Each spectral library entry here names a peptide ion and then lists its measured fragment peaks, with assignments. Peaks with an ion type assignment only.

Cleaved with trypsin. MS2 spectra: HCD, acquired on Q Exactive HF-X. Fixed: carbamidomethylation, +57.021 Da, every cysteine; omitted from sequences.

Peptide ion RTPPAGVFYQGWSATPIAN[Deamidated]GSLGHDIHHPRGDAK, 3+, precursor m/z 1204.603
258.1553 0.07 <b2>
641.8267 0.04 <y11^2>
643.3513 0.36 <y6>
670.3336 0.06 <y12^2>
679.3865 0.04 <b7>
726.8741 0.04 <y13^2>
750.8734 0.03 <b14-18^2>
770.3912 0.03 <y14^2>
780.4110 0.19 <y7>
789.8980 0.08 <y15-18^2>
798.9017 1.00 <y15^2>
801.8956 0.03 <b15-17^2>
810.3989 0.05 <b15^2>
826.4575 0.04 <b8>
847.9067 0.03 <y16-17^2>
856.4165 0.17 <y16^2>
891.9332 0.07 <y17^2>
917.4683 0.12 <y8>
989.5135 0.03 <b9>
997.0047 0.20 <y19^2>
1030.5522 0.19 <y9>
1047.5175 0.03 <y20^2>
1117.5712 0.06 <b10>
1126.5510 0.05 <y22^2>
1145.5820 0.07 <y10>
1174.6019 0.04 <b11>
1198.5946 0.32 <precursor-18^3>
1234.0986 0.03 <b24^2>
1282.6418 0.03 <y11>
1283.1151 0.03 <b25-17^2>
1291.6255 0.13 <b25^2>
1339.6578 0.05 <y12>
1348.1726 0.04 <b26^2>
1360.6837 0.05 <b12>
1416.7135 0.09 <b27^2>
1447.6982 0.03 <b13>
1485.2208 0.11 <b28^2>
1518.7511 0.06 <b14>
1596.7908 0.04 <y15>
1619.7950 0.17 <b15>
1711.8168 0.09 <y16>
1782.8678 0.04 <y17>
1829.9283 0.05 <b17>
1900.9761 0.10 <b18>
1993.0059 0.10 <y19>
1998.9684 0.03 <b19-17>
2015.9773 0.52 <b19>
Certainty: confident